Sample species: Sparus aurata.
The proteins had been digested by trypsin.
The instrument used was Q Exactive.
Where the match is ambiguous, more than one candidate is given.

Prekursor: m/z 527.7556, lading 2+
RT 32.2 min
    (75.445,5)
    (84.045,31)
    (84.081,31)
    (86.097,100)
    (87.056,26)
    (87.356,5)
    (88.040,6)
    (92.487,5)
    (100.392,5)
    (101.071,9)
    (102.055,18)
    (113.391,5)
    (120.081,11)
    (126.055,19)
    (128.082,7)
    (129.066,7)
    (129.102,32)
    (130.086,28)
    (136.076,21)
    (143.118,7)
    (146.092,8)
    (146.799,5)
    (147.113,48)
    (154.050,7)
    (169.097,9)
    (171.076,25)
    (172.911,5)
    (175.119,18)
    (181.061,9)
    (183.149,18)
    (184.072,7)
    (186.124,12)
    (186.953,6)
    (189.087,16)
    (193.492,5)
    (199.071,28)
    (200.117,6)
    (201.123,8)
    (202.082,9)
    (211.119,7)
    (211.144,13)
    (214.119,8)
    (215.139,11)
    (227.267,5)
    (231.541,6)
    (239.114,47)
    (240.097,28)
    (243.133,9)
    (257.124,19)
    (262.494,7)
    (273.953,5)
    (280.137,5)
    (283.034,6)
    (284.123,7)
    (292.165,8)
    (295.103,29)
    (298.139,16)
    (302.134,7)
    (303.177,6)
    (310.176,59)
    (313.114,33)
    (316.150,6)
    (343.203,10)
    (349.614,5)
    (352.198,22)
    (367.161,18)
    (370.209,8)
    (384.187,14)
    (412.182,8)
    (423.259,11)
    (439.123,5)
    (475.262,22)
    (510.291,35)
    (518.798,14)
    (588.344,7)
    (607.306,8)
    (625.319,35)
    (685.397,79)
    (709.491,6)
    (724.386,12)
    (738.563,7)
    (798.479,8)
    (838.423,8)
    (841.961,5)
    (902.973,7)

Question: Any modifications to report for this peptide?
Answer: No modification to report.

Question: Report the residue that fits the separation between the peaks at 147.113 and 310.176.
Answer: Gap of 163.063 observed, consistent with residue mass 163.063 for tyrosine (Y).

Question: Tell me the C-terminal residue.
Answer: Lysine, i.e. K.

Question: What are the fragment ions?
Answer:
147.113	y1
310.176	y2
423.259	y3
510.291	y4
625.319	y5
724.386	y6
838.423	y7
129.102	y1-H2O
130.086	y1-NH3
292.165	y2-H2O
607.306	y5-H2O
199.071	b2-H2O
313.114	b3-H2O
412.182	b4-H2O
102.055	a1
189.087	a2
284.123	VDS-H2O internal
298.139	DSI-H2O internal
302.134	VDS internal
316.150	DSI internal
84.045	immonium E-H2O
84.081	immonium K-NH3
86.097	immonium L/I
87.056	immonium N
88.040	immonium D
136.076	immonium Y

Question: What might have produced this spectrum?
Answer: ESNVDSIYK
Est. probability: 99%
Next best: -

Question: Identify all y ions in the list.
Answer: y1, y2, y3, y4, y5, y6 and y7.

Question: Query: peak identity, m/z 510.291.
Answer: Ion y4 is the peak at m/z 510.291: the last 4 residues (SIYK), charge 1+.

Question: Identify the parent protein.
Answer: Fibrinogen alpha chain (fga, A0A671UFZ0), residues 257 to 265.

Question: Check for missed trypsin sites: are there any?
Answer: Missed cleavages: none.